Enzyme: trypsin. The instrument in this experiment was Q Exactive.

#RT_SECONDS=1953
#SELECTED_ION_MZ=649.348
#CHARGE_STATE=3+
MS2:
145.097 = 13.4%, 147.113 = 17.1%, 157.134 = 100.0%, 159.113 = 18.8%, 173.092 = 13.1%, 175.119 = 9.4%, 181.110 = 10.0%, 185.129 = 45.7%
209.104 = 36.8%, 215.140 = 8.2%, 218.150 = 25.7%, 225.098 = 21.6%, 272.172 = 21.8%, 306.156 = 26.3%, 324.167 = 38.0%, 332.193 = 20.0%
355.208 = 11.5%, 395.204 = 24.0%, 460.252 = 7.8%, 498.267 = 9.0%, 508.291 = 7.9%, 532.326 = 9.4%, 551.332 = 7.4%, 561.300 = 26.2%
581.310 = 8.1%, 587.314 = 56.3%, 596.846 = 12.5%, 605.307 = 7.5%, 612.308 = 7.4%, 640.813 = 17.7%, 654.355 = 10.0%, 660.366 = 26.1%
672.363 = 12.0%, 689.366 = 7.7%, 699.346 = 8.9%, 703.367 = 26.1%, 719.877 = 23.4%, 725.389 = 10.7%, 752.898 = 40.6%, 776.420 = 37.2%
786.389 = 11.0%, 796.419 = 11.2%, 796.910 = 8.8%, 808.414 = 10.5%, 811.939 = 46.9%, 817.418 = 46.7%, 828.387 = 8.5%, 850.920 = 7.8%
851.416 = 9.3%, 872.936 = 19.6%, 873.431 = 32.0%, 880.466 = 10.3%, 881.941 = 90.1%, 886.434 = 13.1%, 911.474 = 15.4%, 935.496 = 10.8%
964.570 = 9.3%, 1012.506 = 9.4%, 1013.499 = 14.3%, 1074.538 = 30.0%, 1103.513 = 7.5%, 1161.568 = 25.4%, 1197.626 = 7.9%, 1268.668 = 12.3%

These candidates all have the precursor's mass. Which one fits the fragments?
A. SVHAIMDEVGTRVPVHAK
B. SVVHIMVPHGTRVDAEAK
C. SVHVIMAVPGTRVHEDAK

Option A: SVHAIMDEVGTRVPVHAK. b and y ion matches: 16 for A, 3 for B and 6 for C.

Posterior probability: 0.99
Peak annotations:
m/z 147.113: y1
m/z 159.113: a2
m/z 218.150: y2
m/z 306.156: b3-H2O
m/z 324.167: b3
m/z 355.208: y3
m/z 395.204: b4
m/z 508.291: b5
m/z 532.326: y10++
m/z 551.332: y5
m/z 587.314: y16+++
m/z 596.846: y11++
m/z 654.355: y12++
m/z 719.877: y13++
m/z 776.420: y14++
m/z 796.419: b15++
m/z 811.939: y15++
m/z 880.466: y16++
m/z 964.570: y9
Likely also present: ALEEGQRVEFQVTQGQK (3+, m/z 649.67): b2 185.129, y3 332.193, y4 460.252, y5 561.300, y6 660.366, y8 935.496, b9 1012.506